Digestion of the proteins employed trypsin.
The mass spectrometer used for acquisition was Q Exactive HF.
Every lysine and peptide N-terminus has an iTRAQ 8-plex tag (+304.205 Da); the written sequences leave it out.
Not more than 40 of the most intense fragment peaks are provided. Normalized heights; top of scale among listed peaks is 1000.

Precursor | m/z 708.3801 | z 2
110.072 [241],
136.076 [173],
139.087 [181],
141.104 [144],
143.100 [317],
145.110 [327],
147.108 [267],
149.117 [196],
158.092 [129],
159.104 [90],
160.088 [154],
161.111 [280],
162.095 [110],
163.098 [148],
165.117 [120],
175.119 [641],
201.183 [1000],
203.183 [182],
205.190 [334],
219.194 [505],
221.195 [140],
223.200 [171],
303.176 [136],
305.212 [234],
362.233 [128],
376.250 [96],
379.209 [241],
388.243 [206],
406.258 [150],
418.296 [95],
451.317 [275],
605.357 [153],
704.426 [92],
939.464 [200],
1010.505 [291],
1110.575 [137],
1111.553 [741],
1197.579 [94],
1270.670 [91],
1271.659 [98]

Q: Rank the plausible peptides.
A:
  TAGAVFGEGFR 0.99

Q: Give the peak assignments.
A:
175.119 y1 +R
379.209 y3 +GF
939.464 y9
1010.505 y10 +A
406.258 b1 +T
605.357 b4 +AGA
704.426 b5 +V
158.092 y1-NH3
305.212 whole tag